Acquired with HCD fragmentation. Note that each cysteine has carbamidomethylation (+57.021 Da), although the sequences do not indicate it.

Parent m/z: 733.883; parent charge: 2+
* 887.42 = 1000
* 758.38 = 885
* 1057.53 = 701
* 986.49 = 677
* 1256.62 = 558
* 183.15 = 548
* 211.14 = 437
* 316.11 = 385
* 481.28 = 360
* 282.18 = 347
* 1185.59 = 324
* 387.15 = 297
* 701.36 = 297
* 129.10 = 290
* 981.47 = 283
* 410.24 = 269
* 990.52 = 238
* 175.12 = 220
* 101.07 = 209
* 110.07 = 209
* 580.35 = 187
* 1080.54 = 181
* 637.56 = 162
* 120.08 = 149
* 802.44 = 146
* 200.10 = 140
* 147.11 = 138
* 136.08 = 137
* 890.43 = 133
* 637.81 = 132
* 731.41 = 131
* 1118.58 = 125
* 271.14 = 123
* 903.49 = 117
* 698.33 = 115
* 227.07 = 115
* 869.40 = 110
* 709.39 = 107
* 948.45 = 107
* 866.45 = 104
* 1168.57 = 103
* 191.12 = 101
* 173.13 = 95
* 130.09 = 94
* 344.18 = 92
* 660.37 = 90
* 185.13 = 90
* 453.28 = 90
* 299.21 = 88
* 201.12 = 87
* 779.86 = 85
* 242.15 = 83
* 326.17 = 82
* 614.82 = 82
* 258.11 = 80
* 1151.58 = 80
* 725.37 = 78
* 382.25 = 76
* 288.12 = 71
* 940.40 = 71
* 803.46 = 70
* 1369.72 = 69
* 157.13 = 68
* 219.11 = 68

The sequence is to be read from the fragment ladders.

A neutral mass of 1465.751 Da follows from the precursor at m/z 733.883 with charge 2+.

y ions: C-terminus first, starting mass water plus a proton (19.018):
y1 175.12: +156.10 = R
y ion 701.36: +526.24 = a gap that this step does not resolve
y ion 758.38: +57.02 = G
y ion 887.42: +129.04 = E
y ion 986.49: +99.07 = V
y ion 1057.53: +71.04 = A
y ion 1185.59: +128.06 = Q
y ion 1256.62: +71.03 = A
y ion 1369.72: +113.10 = L/I
What is left from the last y ion to MH+: 97.04 = P

b series read N-terminus first; origin at a proton (1.007):
b2 211.14: +210.13 = possibly L/I + P (order not shown)
b3 282.18: +71.04 = A
b4 410.24: +128.06 = Q
b5 481.28: +71.04 = A
b6 580.35: +99.07 = V
b7 709.39: +129.04 = E

Partial sequence: PLAQAVEG<gap 526.24>R. I and L are not distinguished.

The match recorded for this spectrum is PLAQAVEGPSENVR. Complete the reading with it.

PSENV weighs 526.239, for the gap of 526.24.
Its calculated mass is 1465.753 Da, and the precursor gives 1465.751.

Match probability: 99%
Peak labels: 101.07 [imm Q], 157.13 [LA-CO internal], 175.12 [y1], 183.15 [a2], 185.13 [LA internal], 200.10 [AQ internal], 211.14 [b2], 271.14 [AQA internal], 282.18 [b3], 382.25 [a4], 410.24 [b4], 453.28 [a5], 481.28 [b5], 580.35 [b6], 701.36 [y6], 709.39 [b7], 725.37 [p-NH3²⁺], 758.38 [y7], 887.42 [y8], 986.49 [y9], 1057.53 [y10], 1168.57 [y11-NH3], 1185.59 [y11], 1256.62 [y12], 1369.72 [y13]